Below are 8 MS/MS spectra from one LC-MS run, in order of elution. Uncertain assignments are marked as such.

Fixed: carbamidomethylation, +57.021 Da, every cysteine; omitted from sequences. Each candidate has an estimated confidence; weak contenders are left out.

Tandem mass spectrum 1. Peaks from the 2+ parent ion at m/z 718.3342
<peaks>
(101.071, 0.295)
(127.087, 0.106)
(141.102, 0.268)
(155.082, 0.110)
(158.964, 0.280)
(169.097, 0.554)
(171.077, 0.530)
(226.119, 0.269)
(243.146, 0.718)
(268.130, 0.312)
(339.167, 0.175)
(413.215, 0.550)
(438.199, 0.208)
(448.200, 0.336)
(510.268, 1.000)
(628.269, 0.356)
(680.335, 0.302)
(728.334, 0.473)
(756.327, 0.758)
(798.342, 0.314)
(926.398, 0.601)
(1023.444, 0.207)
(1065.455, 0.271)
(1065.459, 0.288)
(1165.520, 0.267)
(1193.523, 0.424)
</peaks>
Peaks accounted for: 413.215 [y3], 1193.523 [y10], 243.146 [b2], 1023.444 [b9], 438.199 [y7-NH3^2+], 226.119 [b2-NH3]
Assignment: NKDEGEVHNHEK - 60%; alternatively something unlisted - 40%
Neutral mass: 1434.654 Da

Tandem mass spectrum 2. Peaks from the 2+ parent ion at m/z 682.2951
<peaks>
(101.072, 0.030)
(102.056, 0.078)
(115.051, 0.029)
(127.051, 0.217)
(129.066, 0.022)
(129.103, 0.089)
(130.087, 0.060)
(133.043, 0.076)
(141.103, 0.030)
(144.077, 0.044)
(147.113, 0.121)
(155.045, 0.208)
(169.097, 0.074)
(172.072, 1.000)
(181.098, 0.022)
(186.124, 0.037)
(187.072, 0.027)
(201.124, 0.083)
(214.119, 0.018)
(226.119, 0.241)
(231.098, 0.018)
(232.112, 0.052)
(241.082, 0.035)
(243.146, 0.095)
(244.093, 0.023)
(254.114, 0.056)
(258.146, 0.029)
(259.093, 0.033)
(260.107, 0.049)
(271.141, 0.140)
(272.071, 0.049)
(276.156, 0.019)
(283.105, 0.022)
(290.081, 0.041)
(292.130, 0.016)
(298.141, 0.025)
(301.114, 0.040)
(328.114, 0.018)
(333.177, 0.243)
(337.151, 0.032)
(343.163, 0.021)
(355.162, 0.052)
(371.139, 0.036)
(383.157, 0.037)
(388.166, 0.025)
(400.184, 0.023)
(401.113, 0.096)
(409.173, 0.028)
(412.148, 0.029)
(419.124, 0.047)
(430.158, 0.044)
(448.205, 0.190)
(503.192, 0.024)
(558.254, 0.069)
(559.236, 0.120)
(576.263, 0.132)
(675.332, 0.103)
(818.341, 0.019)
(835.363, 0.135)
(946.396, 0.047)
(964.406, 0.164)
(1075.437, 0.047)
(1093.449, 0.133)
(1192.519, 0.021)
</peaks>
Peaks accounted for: 147.113 [y1], 276.156 [y2], 333.177 [y3], 448.205 [y4], 576.263 [y5], 675.332 [y6], 835.363 [y7], 964.406 [y8], 1093.449 [y9], 1192.519 [y10], 172.072 [b2], 271.141 [b3], 400.184 [b4], 129.103 [y1-H2O], 130.087 [y1-NH3], 258.146 [y2-H2O], 558.254 [y5-H2O], 559.236 [y5-NH3], 818.341 [y7-NH3], 946.396 [y8-H2O], 1075.437 [y9-H2O], 155.045 [b2-NH3], 254.114 [b3-NH3], 383.157 [b4-NH3], 144.077 [a2], 243.146 [a3], 186.124 [int. NV-CO], 187.072 [int. GE], 214.119 [int. NV], 231.098 [int. EE-CO], 232.112 [int. CV-CO], 241.082 [int. EE-H2O], 244.093 [int. QD], 259.093 [int. EE], 260.107 [int. CV], 272.071 [int. EC-H2O], 290.081 [int. EC], 301.114 [int. QDG], 343.163 [int. NVE], 388.166 [int. CVQ], 401.113 [int. EEC-H2O], 419.124 [int. EEC], 430.158 [int. QDGE], 503.192 [int. CVQD], 101.072 [Q immonium], 102.056 [E immonium], 133.043 [C(cam) immonium]
Assignment: GNVEECVQDGEK - 99%
From protein: Alpha-fetoprotein (AFP, P49066) | Neutral mass: 1362.576 Da | Order not fixed by the main ion series: G1-N2

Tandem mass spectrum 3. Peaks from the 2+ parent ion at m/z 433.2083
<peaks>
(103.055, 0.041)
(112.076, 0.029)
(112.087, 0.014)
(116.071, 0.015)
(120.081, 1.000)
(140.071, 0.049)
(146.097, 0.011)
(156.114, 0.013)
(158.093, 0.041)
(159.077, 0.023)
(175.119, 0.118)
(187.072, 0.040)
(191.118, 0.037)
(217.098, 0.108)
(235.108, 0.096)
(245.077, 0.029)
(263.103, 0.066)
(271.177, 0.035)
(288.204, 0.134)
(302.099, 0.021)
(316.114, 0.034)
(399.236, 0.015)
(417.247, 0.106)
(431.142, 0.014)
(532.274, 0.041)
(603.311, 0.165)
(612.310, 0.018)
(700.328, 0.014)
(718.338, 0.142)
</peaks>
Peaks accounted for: 175.119 [y1], 288.204 [y2], 417.247 [y3], 532.274 [y4], 603.311 [y5], 718.338 [y6], 263.103 [b2], 158.093 [y1-NH3], 271.177 [y2-NH3], 399.236 [y3-H2O], 700.328 [y6-H2O], 235.108 [a2], 159.077 [int. DA-CO], 187.072 [int. DA], 245.077 [int. DE], 302.099 [int. DAD], 316.114 [int. ADE], 431.142 [int. DADE], 112.087 [R-NH3 immonium], 120.081 [F immonium]
Assignment: FDADELR - 99%
Neutral mass: 864.402 Da | Order not fixed by the main ion series: none

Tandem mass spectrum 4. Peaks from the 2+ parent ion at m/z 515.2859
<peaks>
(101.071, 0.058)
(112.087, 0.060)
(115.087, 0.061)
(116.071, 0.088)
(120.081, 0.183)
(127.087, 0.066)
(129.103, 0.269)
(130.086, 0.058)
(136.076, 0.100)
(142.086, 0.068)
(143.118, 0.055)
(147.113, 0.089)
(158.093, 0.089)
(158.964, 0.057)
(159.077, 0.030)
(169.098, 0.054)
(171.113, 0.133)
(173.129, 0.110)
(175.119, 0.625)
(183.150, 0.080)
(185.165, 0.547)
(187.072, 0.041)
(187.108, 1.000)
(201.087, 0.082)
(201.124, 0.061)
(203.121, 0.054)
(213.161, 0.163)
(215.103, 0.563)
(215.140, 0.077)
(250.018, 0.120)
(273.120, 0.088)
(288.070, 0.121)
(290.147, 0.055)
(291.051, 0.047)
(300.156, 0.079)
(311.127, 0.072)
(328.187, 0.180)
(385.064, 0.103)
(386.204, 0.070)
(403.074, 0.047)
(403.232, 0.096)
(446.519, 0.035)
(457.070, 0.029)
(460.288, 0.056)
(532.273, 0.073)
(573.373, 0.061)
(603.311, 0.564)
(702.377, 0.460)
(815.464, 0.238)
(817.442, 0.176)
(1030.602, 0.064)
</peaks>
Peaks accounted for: 175.119 [y1], 290.147 [y2], 403.232 [y3], 532.273 [y4], 603.311 [y5], 702.377 [y6], 815.464 [y7], 215.103 [b2], 328.187 [b3], 158.093 [y1-NH3], 273.120 [y2-NH3], 386.204 [y3-NH3], 187.108 [a2], 143.118 [int. VA-CO], 171.113 [int. VA], 185.165 [int. VI-CO], 201.087 [int. AE], 213.161 [int. VI], 300.156 [int. VAE], 112.087 [R-NH3 immonium]
Assignment: DVIVAELDR - 99%
From protein: Coatomer subunit epsilon (COPE, F6Z2I1) | Neutral mass: 1028.557 Da | Order not fixed by the main ion series: D1-V2

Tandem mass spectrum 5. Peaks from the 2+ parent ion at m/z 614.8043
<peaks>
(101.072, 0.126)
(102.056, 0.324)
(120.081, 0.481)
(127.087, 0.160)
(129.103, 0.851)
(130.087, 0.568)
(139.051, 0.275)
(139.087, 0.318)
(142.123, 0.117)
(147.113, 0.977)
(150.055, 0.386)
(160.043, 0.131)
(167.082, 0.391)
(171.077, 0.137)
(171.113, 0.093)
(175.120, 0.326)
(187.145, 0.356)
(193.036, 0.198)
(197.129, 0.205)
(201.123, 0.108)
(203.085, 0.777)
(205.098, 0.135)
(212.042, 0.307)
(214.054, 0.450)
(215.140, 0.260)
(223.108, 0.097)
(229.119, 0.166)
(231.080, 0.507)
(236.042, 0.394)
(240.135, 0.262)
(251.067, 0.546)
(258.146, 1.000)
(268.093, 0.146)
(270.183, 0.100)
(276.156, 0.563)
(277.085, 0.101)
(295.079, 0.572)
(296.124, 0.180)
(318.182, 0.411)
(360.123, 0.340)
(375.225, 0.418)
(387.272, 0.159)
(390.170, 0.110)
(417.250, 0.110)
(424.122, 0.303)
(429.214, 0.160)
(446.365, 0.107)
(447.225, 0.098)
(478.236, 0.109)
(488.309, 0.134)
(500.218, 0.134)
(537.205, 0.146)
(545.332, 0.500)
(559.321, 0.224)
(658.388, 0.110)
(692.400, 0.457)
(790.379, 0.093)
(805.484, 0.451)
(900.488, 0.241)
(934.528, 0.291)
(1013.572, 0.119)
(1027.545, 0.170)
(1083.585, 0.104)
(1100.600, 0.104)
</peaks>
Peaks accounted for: 147.113 [y1], 276.156 [y2], 375.225 [y3], 488.309 [y4], 545.332 [y5], 692.400 [y6], 805.484 [y7], 934.528 [y8], 295.079 [b2], 424.122 [b3], 537.205 [b4], 129.103 [y1-H2O], 130.087 [y1-NH3], 258.146 [y2-H2O], 231.080 [b2-CH4SO], 360.123 [b3-CH4SO], 790.379 [b7-CH4SO], 270.183 [int. GLV], 318.182 [int. LFG], 390.170 [int. M[Oxidation]EL], 417.250 [int. FGLV], 447.225 [int. ELFG], 102.056 [E immonium], 120.081 [F immonium]
Assignment: M[Oxidation]M[Oxidation]ELFGLVEK - 99%
From protein: Collagen alpha-1(XIV) chain (COL14A1, A0A9L0RD15) | Neutral mass: 1227.594 Da | Order not fixed by the main ion series: none

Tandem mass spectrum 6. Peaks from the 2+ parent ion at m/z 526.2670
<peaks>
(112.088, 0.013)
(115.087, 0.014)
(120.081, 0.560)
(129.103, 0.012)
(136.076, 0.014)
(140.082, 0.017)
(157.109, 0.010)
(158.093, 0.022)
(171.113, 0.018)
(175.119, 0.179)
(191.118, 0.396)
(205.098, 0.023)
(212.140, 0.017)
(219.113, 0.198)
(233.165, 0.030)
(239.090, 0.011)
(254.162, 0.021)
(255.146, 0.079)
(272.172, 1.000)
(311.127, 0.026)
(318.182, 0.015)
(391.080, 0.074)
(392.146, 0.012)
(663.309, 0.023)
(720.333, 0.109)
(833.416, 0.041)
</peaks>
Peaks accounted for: 175.119 [y1], 272.172 [y2], 663.309 [y5], 720.333 [y6], 833.416 [y7], 219.113 [b2], 157.109 [y1-H2O], 158.093 [y1-NH3], 254.162 [y2-H2O], 255.146 [y2-NH3], 191.118 [a2], 171.113 [int. LG], 205.098 [int. GF], 318.182 [int. FLG], 392.146 [int. FED], 112.088 [R-NH3 immonium], 120.081 [F immonium]
Assignment: AFLGFEDPR - 99%
From protein: Plectin (PLEC, A0A9L0RSR0) | Neutral mass: 1050.519 Da | Order not fixed by the main ion series: A1-F2, F5-D7

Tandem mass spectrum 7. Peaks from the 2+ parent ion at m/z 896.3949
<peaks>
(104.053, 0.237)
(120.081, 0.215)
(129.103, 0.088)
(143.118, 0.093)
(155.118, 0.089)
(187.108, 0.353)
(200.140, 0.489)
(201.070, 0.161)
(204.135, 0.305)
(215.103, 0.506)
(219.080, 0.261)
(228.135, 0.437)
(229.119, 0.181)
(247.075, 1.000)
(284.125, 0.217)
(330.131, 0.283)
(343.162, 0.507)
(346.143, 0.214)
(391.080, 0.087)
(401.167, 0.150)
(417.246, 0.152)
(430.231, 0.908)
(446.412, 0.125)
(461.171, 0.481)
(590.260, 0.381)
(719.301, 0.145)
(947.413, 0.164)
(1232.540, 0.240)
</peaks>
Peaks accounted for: 204.135 [y2], 430.231 [y4], 590.260 [y5], 719.301 [y6], 947.413 [y8], 1232.540 [y11], 247.075 [b2], 346.143 [b3], 461.171 [b4], 129.103 [y1-H2O], 187.108 [y2-NH3], 219.080 [a2], 215.103 [int. DV], 229.119 [int. DI], 284.125 [int. PEG], 330.131 [int. DVD], 401.167 [int. GDID], 104.053 [M immonium]
Assignment: MDVDVGDIDIECPEGK - 99%
From protein: AHNAK nucleoprotein (AHNAK, A0A3Q2HJF2) | Neutral mass: 1790.775 Da | Order not fixed by the main ion series: M1-D2, G6-I8, D9-I10, P13-E14, G15-K16

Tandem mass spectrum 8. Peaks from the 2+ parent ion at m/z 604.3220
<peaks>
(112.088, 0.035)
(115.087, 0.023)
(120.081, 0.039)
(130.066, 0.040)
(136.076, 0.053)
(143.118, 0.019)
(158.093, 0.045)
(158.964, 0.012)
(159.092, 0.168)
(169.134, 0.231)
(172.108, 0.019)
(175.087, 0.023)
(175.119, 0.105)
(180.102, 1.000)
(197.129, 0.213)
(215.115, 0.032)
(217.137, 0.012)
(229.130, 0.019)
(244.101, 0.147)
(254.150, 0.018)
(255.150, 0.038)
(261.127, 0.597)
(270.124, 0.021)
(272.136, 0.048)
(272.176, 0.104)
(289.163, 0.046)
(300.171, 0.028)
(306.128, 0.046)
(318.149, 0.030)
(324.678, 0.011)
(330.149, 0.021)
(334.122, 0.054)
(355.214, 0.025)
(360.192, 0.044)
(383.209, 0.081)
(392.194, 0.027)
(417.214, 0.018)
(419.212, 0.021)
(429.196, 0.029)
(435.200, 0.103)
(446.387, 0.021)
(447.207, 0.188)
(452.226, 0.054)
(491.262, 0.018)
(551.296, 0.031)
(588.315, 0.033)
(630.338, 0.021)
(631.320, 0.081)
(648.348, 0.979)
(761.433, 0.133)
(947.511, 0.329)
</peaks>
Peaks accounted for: 175.119 [y1], 289.163 [y3], 452.226 [y4], 551.296 [y5], 648.348 [y6], 324.678 [y6^2+], 761.433 [y7], 947.511 [y8], 261.127 [b2], 447.207 [b3], 158.093 [y1-NH3], 215.115 [y2-NH3], 272.136 [y3-NH3], 435.200 [y4-NH3], 631.320 [y6-NH3], 197.129 [b2-CH4SO], 383.209 [b3-CH4SO], 429.196 [b3-H2O], 419.212 [a3], 272.176 [int. WI-CO], 300.171 [int. WI], 306.128 [int. M[Oxidation]W-CO], 334.122 [int. M[Oxidation]W], 360.192 [int. PVY], 417.214 [int. PVYG], 112.088 [R-NH3 immonium], 136.076 [Y immonium], 159.092 [W immonium]
Assignment: LM[Oxidation]WIPVYGGR - 99%
From protein: Collagen alpha-1(XIV) chain (COL14A1, A0A9L0RD15) | Neutral mass: 1206.629 Da | Order not fixed by the main ion series: L1-M2

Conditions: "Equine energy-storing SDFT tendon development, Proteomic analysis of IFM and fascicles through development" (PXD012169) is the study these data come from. The material is from Equus caballus. Sample details: material: superficial digital flexor tendon interfascicular matrix; time: foetus (6-9 months gestation). Digest: trypsin. MS/MS acquired on Q Exactive.